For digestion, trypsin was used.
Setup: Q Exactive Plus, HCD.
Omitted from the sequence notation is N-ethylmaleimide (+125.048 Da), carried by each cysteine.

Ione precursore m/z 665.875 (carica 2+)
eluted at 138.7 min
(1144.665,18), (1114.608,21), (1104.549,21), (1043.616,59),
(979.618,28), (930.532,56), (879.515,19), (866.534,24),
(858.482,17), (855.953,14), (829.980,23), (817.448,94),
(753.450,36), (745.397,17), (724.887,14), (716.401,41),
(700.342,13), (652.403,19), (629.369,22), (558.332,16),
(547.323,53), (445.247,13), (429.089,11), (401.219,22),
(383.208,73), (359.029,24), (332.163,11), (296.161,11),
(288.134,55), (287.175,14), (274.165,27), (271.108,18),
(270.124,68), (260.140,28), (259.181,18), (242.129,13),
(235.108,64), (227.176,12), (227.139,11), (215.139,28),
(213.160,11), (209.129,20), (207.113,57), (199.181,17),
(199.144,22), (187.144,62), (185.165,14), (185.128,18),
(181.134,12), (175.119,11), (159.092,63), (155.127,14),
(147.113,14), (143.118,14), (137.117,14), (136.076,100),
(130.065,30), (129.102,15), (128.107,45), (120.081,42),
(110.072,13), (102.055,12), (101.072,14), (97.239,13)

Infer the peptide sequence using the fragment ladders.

With a charge of 2+, the precursor at m/z 665.875 amounts to 1329.735 Da as a neutral molecule.

The y ladder begins at 19.018 (water plus a proton) and is read from the C-terminus:
y1 185.128: +166.110 = R(+10.01)
y2 332.163: +147.035 = M(+15.99)
y3 445.247: +113.084 = L/I
y4 558.332: +113.085 = L/I
y5 629.369: +71.037 = A
y6 716.401: +87.032 = S
y7 817.448: +101.047 = T
y8 930.532: +113.084 = L/I
y9 1043.616: +113.084 = L/I
y10 1144.665: +101.049 = T
Subtracting the last y ion from MH+: 186.08 = W

From a start of one proton (1.007), the b ions read from the N-terminal end:
b2 288.134: +287.127 = maybe M + R, or T + W; order not shown
b3 401.219: +113.085 = L/I

The match is the peptide WTLLTSALLM[Oxidation]R[Label:13C(6)15N(4)]. Its calculated mass is 1329.735 Da. The mass differences alone cannot distinguish L from I.

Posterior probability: 0.99
Annotation:
159.092 imm W
185.128 y1
260.140 a2
270.124 b2-H2O
288.134 b2
332.163 y2
383.208 b3-H2O
401.219 b3
445.247 y3
558.332 y4
629.369 y5
652.403 y6-CH4SO
716.401 y6
753.450 y7-CH4SO
817.448 y7
866.534 y8-CH4SO
930.532 y8
979.618 y9-CH4SO
1043.616 y9
1144.665 y10